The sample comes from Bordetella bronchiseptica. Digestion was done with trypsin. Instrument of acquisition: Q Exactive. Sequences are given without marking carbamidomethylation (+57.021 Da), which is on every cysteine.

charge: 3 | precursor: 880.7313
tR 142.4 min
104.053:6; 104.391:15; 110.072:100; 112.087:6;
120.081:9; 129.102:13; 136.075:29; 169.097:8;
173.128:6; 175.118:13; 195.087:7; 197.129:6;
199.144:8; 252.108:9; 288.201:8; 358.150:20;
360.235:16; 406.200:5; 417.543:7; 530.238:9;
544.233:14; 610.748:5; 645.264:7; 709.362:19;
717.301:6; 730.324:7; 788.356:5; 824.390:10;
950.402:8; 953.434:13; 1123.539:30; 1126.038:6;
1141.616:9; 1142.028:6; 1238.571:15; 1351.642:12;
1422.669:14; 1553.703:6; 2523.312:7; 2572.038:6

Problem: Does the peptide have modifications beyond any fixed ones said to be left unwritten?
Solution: The answer is no.

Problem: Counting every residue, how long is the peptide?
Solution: 23 residues long.

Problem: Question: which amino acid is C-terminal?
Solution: That is lysine (K).

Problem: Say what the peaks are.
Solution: y3 +RGK at 360.24 | y6 +AYD at 709.36 | y7 +D at 824.39 | y8 +E at 953.43 | y10 +GL at 1123.54 | y11 +D at 1238.57 | y12 +L at 1351.64 | y13 +A at 1422.67 | y14 +M at 1553.70 | y20++ at 1142.03 | b3 +YGH at 358.15 | b8 at 950.40 | b9++ +H at 544.23 | b11++ +MA at 645.26 | y1-H2O at 129.10 | int GH at 195.09 | int HN at 252.11 | immonium M at 104.05 | immonium H at 110.07 | immonium R-NH3 at 112.09 | immonium Y at 136.08

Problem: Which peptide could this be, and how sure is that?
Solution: YGHNTVYDHMALDGLEDAYDRGK
How sure: 99%
Alternative assignments: none in contention